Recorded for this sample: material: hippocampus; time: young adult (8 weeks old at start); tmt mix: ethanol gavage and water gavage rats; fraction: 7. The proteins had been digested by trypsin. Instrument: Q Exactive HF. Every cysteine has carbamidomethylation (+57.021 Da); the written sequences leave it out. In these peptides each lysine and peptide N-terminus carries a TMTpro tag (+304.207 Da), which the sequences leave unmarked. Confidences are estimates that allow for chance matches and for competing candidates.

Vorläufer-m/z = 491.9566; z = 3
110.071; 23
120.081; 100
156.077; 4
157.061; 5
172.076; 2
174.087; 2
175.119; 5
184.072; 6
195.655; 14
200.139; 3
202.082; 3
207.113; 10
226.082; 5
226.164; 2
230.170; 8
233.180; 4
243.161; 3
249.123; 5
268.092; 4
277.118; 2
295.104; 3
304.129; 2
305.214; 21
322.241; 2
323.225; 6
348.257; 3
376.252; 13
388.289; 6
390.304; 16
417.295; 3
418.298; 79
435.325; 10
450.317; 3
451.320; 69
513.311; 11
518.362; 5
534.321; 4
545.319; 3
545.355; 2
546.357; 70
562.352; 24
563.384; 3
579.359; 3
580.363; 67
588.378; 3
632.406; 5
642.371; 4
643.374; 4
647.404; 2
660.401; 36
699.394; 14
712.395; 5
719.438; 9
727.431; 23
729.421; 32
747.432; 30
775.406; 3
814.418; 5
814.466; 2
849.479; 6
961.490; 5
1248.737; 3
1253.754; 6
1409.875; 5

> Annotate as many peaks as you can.
120.081 (imm F) | 174.087 (internal NS-CO) | 184.072 (internal NS-H2O) | 202.082 (internal NS) | 226.164 (y1++) | 249.123 (internal FE-CO) | 277.118 (internal FE) | 305.214 (whole tag) | 390.304 (a1) | 418.298 (b1) | 451.320 (y1) | 518.362 (a2) | 546.357 (b2) | 562.352 (y2-H2O) | 580.363 (y2) | 632.406 (a3) | 643.374 (b3-NH3) | 660.401 (b3) | 719.438 (a4) | 727.431 (y3) | 729.421 (b4-H2O) | 747.432 (b4) | 814.466 (y4)

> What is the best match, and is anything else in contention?
IQNSFEK
How sure: near certain

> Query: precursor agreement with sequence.
The theoretical m/z is 491.9568, which gives an error of -0.3 ppm.

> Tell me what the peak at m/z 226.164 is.
The annotation at m/z 226.164 is y1++, which stands for the last residue (K), charge 2+.